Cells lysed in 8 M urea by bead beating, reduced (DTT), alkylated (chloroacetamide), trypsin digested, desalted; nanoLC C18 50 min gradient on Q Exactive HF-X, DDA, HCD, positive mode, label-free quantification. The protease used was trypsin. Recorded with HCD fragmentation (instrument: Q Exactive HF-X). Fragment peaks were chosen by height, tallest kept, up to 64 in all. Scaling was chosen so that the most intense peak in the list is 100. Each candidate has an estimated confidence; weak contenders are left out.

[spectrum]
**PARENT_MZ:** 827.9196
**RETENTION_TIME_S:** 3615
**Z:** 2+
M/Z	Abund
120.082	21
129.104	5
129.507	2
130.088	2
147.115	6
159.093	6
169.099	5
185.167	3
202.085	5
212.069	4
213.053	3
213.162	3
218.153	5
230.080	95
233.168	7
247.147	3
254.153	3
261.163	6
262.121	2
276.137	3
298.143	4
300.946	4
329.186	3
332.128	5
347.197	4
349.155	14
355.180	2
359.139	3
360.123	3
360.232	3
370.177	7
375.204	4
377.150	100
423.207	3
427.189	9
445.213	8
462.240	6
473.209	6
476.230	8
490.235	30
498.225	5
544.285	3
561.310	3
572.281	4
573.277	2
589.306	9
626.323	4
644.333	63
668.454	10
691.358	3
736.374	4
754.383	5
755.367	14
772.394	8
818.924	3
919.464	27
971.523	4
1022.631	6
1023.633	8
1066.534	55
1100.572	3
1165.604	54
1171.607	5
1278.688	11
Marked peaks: 147.12 [y(1) +K]; 218.15 [y(2) +A]; 347.20 [y(3) +E]; 644.33 [y(6) +PAE]; 772.39 [y(7) +Q]; 919.46 [y(8) +F]; 1066.53 [y(9) +F]; 1165.60 [y(10) +V]; 1278.69 [y(11) +I]; 230.08 [b(2) +DN]; 377.15 [b(3) +F]; 490.24 [b(4) +I]; 589.31 [b(5) +V]; 736.37 [b(6) +F]; 129.10 [y(1)-H2O]; 130.09 [y(1)-NH3]; 329.19 [y(3)-H2O]; 626.32 [y(6)-H2O]; 754.38 [y(7)-H2O]; 755.37 [y(7)-NH3]; 212.07 [b(2)-H2O]; 213.05 [b(2)-NH3]; 359.14 [b(3)-H2O]; 360.12 [b(3)-NH3]; 473.21 [b(4)-NH3]; 572.28 [b(5)-NH3]; 202.09 [a(2)]; 349.16 [a(3)]; 462.24 [a(4)]; 561.31 [a(5)]; 169.10 [internal-PA]; 185.17 [internal-IV-CO]; 213.16 [internal-IV]; 233.17 [internal-FI-CO]; 247.15 [internal-VF]; 261.16 [internal-FI]; 262.12 [internal-NF]; 276.14 [internal-FQ]; 298.14 [internal-PAE]; 360.23 [internal-FIV]; 375.20 [internal-NFI]; 423.21 [internal-FFQ]; 427.19 [internal-PAEE]; 498.23 [internal-PAEEA]; 120.08 [immonium F]
Hits:
* DNFIVFFQPAEEAK 0.99
Mods: none
Mass error: +12.5 ppm
Share of listed intensity explained: 87%
Bond coverage: 10 of 13
Measured neutral mass: 1653.825 Da